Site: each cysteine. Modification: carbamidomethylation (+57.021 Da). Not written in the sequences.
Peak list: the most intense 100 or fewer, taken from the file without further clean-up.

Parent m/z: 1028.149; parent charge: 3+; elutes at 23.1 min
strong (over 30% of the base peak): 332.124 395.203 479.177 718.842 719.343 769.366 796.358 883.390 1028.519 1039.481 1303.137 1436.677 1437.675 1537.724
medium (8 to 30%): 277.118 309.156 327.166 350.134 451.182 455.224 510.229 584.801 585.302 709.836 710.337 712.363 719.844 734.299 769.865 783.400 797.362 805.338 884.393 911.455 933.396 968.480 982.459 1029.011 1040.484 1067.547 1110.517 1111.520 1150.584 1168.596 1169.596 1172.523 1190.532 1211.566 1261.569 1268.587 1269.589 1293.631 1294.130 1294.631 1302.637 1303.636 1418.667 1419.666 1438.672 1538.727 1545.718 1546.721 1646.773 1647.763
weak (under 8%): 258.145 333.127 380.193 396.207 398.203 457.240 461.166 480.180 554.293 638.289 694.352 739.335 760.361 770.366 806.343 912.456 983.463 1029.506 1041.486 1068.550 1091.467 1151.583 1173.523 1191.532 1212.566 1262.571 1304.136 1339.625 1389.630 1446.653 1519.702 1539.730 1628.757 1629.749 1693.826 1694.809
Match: DSFEPGTAQGTVAQGVTPAGTAGVSGTQN(+0.98)GYR [0.99]
Mods: deamidation on N29 | Formula: C129H200N38O50 | Share of listed intensity explained: 84% | Bonds covered: 24 of 31 | Source protein: LysM domain protein (MXAN_0563, Q1DEU1) | Location: 79-110 | Measured neutral mass: 3081.425 Da | Order taken from the database: D1-F3, P5-T7, G10-T11, G30-R32
Assigned peaks: y15 = 1436.677, y15(2+) = 718.842, y15 13C = 1437.675, y8 = 883.390, y10 = 1039.481, b3-H2O = 332.124, y15(2+) 13C = 719.343, b4 = 479.177, y3 = 395.203, y16 = 1537.724, y16(2+) = 769.366, y7 = 796.358, y28(2+) 13C = 1303.137, FE internal = 277.118, y10 13C = 1040.484, y13 = 1268.587, y11 = 1110.517, y8 13C = 884.393, y16 13C = 1538.727, y28(2+) = 1302.637, y16(2+) 13C = 769.865, y15 13C2 = 1438.672, y28(2+) 13C2 = 1303.636, PGTAQ internal = 455.224, b3 = 350.134, y13 13C = 1269.589, y15(2+) 13C2 = 719.844, b17 = 1646.773, b8 = 805.338, y28-H2O(2+) 13C = 1294.130, PGTA internal = 327.166, y15-H2O(2+) = 709.836, y4 = 510.229, b9 = 933.396, y15-H2O = 1418.667, b16 = 1545.718, y9 = 982.459, y11 13C = 1111.520, b12 = 1190.532, b17 13C = 1647.763, y7 13C = 797.362, y12 = 1211.566, b12-H2O = 1172.523, a4 = 451.182, b7 = 734.299, b13 = 1261.569, y28-H2O(2+) 13C2 = 1294.631, y15-H2O 13C = 1419.666, y28-H2O(2+) = 1293.631, b16 13C = 1546.721, y15-H2O(2+) 13C = 710.337, y16 13C2 = 1539.730, y18 = 1693.826, b4 13C = 480.180, b17-H2O = 1628.757, b14 = 1389.630, y14 = 1339.625, y28(2+) 13C3 = 1304.136, y16(2+) 13C2 = 770.366, y16-H2O = 1519.702, y6 = 739.335, b3-H2O 13C = 333.127, y10 13C2 = 1041.486, b17-H2O 13C = 1629.749, b15 = 1446.653, y5 = 638.289, b12 13C = 1191.532, y12 13C = 1212.566, b11 = 1091.467, y16-H2O(2+) = 760.361, y3 13C = 396.207, b12-H2O 13C = 1173.523, b4-H2O = 461.166, b8 13C = 806.343, GTV internal = 258.145, PAGTA internal = 398.203, b13 13C = 1262.571, y9 13C = 983.463

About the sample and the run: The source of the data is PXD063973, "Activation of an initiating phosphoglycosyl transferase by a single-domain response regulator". Source organism: Myxococcus xanthus DK 1622. Proteins were proteolysed with trypsin. Recorded with HCD fragmentation (instrument: Orbitrap Exploris 480).